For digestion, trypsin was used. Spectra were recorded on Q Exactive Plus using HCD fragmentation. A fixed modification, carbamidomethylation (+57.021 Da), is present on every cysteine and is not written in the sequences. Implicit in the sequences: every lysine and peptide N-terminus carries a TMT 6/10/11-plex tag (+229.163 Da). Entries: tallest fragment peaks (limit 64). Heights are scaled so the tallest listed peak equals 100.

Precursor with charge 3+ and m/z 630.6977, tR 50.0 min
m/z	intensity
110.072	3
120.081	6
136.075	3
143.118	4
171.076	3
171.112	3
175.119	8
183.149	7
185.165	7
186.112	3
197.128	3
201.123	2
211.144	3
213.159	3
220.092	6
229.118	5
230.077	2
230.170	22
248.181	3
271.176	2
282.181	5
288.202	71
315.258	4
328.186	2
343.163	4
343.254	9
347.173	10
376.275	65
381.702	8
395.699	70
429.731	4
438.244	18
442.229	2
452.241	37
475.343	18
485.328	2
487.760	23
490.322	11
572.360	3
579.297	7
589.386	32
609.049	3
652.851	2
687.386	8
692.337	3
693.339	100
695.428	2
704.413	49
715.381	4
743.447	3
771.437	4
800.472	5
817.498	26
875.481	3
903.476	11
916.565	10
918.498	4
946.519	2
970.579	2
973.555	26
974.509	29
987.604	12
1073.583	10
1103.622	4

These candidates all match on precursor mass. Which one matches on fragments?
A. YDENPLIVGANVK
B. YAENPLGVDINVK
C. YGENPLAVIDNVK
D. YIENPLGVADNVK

It is C, YGENPLAVIDNVK. How many b and y ions match? 3 for A, 7 for B, 12 for C and 4 for D.

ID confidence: 0.99
Labelled peaks: 376.28 [y1]; 475.34 [y2]; 589.39 [y3]; 704.41 [y4]; 817.50 [y5]; 916.57 [y6]; 987.60 [y7]; 579.30 [b3]; 693.34 [b4]; 903.48 [b6]; 974.51 [b7]; 1073.58 [b8]; 572.36 [y3-NH3]; 687.39 [y4-NH3]; 800.47 [y5-NH3]; 970.58 [y7-NH3]; 875.48 [a6]; 946.52 [a7]; 143.12 [AV-CO internal]; 171.11 [AV internal]; 183.15 [PL-CO internal]; 185.17 [VI-CO internal]; 201.12 [ID-CO internal]; 211.14 [PL internal]; 213.16 [VI internal]; 229.12 [ID internal]; 230.08 [DN internal]; 282.18 [PLA internal]; 328.19 [VID internal]; 343.16 [IDN internal]; 442.23 [VIDN internal]; 136.08 [imm. Y]; 230.17 [intact tag]